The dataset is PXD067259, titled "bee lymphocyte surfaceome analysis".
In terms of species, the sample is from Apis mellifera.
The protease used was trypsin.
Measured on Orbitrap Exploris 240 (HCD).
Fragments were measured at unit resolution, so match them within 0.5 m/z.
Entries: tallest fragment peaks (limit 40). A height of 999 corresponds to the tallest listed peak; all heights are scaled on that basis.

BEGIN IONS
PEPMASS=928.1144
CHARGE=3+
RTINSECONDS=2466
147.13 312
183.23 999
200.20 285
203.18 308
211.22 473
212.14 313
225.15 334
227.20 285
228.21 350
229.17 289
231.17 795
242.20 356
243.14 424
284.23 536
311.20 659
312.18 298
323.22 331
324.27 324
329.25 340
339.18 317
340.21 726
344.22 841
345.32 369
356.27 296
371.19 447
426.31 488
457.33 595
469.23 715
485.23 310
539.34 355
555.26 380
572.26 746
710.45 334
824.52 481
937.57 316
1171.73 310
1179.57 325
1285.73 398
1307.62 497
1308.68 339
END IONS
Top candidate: ISQPIPNQELQNLGASYDIESNSHQ
Estimated probability: 90%
Modified residues: none
Backbone bonds with an ion: 10 of 24
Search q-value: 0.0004
Observed mass: 2781.321 Da
Residues whose order the peaks leave open: I1-Q3, P6-L13, G14-A15, S16-E20
Matched peaks:
- y1, 147.13
- y2, 284.23
- y3, 371.19
- y4, 485.23
- y4(2+), 243.14
- y5, 572.26
- y10, 1179.57
- y12, 1307.62
- b3, 329.25
- b4, 426.31
- b5, 539.34
- b3-18, 311.20
- y12 isotope, 1308.68